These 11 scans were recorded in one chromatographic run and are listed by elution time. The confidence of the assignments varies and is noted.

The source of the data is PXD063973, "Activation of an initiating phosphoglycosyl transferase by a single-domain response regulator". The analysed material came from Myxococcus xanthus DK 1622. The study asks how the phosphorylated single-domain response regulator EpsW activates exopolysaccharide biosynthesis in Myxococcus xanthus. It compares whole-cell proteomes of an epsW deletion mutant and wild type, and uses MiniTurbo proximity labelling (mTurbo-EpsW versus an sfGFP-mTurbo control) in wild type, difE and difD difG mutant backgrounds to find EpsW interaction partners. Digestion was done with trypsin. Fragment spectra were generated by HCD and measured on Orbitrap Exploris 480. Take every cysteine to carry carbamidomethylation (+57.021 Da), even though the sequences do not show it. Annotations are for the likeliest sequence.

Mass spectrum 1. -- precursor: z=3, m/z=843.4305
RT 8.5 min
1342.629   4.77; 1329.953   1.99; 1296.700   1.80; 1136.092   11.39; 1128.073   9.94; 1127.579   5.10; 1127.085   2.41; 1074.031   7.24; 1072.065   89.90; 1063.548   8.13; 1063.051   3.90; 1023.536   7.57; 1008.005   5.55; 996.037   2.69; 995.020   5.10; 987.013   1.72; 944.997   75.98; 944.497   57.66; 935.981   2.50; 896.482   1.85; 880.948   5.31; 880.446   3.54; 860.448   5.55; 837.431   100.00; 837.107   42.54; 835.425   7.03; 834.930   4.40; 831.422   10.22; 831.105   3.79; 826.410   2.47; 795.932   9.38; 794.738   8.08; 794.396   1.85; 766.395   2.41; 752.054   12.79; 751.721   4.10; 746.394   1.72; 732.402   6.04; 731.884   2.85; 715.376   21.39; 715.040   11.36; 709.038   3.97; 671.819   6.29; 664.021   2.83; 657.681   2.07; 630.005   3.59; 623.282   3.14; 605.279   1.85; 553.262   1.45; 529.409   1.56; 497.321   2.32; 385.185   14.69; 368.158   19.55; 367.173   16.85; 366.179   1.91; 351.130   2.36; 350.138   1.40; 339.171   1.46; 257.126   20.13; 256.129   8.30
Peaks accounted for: -
Leading candidate: unidentified

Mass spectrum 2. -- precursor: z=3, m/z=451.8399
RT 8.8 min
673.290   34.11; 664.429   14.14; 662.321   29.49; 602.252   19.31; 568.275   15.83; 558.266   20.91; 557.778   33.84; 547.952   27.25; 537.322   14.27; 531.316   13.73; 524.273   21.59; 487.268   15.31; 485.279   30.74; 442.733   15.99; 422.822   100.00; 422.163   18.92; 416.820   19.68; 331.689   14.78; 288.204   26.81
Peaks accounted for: -
Leading candidate: unassigned

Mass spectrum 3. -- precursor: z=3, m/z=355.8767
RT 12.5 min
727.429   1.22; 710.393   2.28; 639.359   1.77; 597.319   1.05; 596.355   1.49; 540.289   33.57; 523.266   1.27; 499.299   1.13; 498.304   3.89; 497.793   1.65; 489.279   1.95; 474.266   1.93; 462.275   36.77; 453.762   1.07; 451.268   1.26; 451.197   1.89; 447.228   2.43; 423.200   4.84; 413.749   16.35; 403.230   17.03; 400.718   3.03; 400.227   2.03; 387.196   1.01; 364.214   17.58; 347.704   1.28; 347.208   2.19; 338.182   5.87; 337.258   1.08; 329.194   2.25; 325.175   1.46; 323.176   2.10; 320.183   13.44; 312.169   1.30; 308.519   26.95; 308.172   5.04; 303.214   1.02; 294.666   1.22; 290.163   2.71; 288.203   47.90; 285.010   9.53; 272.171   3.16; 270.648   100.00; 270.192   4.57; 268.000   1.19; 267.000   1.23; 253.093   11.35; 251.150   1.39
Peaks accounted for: 308.519 (y8+++), 312.169 (y3-NH3+), 329.194 (y3+), 364.214 (y6++), 413.749 (y7++), 453.762 (y8-NH3++), 462.275 (y8++), 489.279 (y9-NH3++), 497.793 (y9++), 498.304 (internal VLER), 710.393 (y6-NH3+), 727.429 (y6+)
Leading candidate: AAPVLERPGR (strong)
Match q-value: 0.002; Source protein: Polyketide synthase type I (MXAN_3620, Q1D6B6); Position in protein: 70-79

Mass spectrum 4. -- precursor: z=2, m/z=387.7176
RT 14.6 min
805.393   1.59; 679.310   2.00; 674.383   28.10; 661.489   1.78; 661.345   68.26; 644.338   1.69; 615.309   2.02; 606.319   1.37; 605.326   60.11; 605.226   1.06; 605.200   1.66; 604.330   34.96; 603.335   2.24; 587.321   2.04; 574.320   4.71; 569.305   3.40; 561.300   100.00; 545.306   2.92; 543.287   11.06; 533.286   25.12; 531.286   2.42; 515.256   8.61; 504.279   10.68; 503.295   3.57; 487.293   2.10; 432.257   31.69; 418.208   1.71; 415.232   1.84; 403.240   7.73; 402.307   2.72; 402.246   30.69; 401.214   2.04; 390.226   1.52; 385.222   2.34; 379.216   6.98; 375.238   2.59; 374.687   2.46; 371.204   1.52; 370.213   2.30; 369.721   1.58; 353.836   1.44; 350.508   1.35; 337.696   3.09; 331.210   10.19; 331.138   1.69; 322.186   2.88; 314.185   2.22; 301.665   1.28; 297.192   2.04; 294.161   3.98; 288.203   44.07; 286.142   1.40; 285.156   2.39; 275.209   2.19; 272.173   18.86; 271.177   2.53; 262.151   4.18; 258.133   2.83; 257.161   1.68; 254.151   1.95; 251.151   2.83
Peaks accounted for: 257.161 (y2-NH3+), 314.185 (y3-NH3+), 331.210 (y3+), 385.222 (y4-NH3+), 402.246 (y4+), 533.286 (y5+), 661.345 (y7+)
Leading candidate: LGAMAGVR (strong)
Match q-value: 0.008; Source protein: Vegetative protein (MXAN_7355, Q1CVW0); Position in protein: 53-60

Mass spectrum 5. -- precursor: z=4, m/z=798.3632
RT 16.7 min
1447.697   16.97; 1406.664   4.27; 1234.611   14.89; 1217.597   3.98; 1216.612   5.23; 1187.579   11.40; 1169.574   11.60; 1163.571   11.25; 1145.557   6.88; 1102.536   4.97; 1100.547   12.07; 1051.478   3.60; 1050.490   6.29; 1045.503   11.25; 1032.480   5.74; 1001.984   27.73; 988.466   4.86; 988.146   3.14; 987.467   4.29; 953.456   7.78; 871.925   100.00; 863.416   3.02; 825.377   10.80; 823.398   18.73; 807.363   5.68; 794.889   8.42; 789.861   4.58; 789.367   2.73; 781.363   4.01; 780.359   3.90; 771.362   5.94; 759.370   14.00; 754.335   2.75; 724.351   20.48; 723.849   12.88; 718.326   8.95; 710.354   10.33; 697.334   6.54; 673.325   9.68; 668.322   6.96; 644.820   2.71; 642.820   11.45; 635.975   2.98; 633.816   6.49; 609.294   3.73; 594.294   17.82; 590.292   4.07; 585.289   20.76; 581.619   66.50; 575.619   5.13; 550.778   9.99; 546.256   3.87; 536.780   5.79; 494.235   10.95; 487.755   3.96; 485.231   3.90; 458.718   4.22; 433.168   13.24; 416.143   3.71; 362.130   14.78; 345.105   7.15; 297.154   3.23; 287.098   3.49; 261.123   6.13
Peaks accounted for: -
Leading candidate: no peptide assigned
Some peaks fit a peptide that may have been co-isolated: VETHNHPTAISPYPGAATGAGGEIRDEGATGR/4 at m/z 798.14, with 590.292 (y6+), 718.326 (b6+), 987.467 (b9+), 1100.547 (b10+), 1187.579 (b11+), 1447.697 (b13+)

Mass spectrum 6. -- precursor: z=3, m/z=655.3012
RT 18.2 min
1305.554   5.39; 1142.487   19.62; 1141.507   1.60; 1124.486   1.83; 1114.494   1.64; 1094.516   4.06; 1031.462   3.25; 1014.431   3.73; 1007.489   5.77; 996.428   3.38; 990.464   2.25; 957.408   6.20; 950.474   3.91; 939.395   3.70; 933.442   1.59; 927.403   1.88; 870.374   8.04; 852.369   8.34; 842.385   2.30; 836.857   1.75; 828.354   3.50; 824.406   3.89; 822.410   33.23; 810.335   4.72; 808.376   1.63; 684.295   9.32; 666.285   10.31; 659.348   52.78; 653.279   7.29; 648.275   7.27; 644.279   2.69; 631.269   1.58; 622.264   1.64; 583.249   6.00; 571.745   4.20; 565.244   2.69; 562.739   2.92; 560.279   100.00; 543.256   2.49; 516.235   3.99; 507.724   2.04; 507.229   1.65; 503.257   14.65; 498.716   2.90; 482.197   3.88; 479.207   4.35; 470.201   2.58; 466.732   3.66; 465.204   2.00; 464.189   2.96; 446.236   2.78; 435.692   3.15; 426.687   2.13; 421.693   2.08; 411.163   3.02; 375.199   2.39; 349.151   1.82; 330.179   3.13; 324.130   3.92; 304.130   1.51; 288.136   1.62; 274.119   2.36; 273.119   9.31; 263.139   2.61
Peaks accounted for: 263.139 (internal YV), 273.119 (internal SGQ), 274.119 (internal WS), 288.136 (internal TW), 330.179 (y7++), 349.151 (internal GQY), 375.199 (y3+), 426.687 (b8-NH3++), 446.236 (y4+), 464.189 (b5-NH3+), 466.732 (y9-H2O++), 470.201 (b9-NH3++), 498.716 (b10-NH3++), 503.257 (y5+), 507.229 (b10++), 543.256 (y6-NH3+), 560.279 (y6+), 562.739 (b11-NH3++), 565.244 (b6-NH3+), 644.279 (b12-NH3++), 659.348 (y7+), 666.285 (b7-NH3+), 822.410 (y8+), 852.369 (b8-NH3+), 933.442 (y9-NH3+), 939.395 (b9-NH3+), 950.474 (y9+), 990.464 (y10-NH3+), 996.428 (b10-NH3+), 1007.489 (y10+), 1094.516 (y11+), 1124.486 (b11-NH3+), 1141.507 (b11+)
Leading candidate: NAHSATTWSGQYVGGAEAR isolated at M+1 (strong)

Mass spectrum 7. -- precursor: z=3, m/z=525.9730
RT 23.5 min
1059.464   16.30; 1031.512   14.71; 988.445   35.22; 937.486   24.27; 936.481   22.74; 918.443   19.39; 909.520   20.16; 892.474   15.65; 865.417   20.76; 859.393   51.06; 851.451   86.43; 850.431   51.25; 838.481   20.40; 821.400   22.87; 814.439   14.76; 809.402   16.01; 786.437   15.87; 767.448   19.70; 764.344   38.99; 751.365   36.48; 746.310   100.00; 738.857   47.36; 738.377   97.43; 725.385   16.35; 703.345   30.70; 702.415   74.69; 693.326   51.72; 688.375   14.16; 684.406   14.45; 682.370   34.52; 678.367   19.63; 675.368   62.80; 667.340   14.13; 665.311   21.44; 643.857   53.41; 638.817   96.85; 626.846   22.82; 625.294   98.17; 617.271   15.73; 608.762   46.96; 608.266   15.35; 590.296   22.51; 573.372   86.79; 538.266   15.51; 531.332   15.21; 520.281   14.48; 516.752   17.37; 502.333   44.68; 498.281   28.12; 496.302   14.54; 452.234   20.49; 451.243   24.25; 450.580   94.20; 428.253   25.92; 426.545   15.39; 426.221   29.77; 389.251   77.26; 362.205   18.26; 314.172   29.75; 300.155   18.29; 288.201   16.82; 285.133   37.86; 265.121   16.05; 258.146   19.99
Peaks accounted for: -
Leading candidate: none found

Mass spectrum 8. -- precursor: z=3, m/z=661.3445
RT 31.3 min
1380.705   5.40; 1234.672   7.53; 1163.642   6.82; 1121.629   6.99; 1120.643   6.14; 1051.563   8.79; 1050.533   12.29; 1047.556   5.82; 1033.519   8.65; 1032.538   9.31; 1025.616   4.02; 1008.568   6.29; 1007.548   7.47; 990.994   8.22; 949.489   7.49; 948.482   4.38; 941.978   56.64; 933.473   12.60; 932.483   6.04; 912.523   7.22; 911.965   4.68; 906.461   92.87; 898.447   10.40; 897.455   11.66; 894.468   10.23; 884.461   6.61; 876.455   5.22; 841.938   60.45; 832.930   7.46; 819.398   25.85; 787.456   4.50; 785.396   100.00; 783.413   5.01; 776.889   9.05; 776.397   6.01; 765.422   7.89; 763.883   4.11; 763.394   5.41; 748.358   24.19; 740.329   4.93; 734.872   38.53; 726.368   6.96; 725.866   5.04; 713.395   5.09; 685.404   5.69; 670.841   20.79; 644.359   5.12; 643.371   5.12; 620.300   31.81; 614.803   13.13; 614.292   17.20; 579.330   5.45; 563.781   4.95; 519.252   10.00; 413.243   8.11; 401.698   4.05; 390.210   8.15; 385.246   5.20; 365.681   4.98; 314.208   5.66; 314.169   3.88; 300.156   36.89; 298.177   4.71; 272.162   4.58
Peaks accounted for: -
Leading candidate: unidentified
Some peaks fit a peptide that may have been co-isolated: TVLLESVGALYR/2 at m/z 660.88, with 314.208 (b3+), 765.422 (y7+), 894.468 (y8+), 1007.548 (y9+), 1120.643 (y10+)

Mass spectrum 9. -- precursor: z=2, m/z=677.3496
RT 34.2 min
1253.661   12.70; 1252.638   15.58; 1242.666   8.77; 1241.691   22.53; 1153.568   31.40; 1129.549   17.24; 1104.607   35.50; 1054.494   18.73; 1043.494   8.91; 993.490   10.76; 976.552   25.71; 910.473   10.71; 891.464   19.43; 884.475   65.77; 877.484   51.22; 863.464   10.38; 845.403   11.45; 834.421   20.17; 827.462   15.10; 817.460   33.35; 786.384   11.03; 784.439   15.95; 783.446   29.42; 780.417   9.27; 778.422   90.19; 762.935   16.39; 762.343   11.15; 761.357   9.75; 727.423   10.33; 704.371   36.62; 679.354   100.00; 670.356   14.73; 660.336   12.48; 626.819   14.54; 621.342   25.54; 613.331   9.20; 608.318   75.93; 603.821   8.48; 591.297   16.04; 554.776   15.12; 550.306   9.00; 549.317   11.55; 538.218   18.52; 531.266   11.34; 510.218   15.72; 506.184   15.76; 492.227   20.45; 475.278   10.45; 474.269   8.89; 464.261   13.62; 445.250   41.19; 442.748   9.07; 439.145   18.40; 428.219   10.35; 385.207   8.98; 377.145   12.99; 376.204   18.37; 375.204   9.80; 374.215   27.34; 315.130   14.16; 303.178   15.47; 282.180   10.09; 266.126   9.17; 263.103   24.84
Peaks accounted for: -
Leading candidate: no reliable match
Some peaks fit a peptide that may have been co-isolated: DFNEALVHQVVVAYAAGAR/3 at m/z 677.35, with 263.103 (b2+), 303.178 (y3+), 374.215 (y4+), 377.145 (b3+), 445.250 (y5+), 506.184 (b4+), 608.318 (y6+), 679.354 (y7+), 778.422 (y8+), 877.484 (y9+), 976.552 (y10+), 1054.494 (b9+), 1153.568 (b10+), 1252.638 (b11+)

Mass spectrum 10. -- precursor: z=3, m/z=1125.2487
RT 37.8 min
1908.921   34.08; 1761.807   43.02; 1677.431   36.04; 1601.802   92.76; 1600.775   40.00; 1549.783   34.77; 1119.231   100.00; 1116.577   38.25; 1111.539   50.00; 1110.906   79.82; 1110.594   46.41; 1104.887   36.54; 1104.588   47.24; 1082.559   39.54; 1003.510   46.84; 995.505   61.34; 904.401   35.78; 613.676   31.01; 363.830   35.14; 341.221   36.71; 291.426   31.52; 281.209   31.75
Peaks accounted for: -
Leading candidate: no peptide assigned

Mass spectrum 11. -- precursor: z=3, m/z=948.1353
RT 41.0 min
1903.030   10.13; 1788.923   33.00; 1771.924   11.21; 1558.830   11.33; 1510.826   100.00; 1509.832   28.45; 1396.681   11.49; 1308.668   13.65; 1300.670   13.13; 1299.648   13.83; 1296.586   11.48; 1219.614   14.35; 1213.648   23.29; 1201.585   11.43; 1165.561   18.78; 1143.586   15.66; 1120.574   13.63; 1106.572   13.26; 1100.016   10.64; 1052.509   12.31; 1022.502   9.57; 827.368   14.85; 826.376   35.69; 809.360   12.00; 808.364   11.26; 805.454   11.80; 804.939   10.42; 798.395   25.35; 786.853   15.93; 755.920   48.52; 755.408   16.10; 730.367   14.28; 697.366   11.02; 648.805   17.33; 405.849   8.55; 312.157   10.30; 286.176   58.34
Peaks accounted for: -
Leading candidate: no reliable match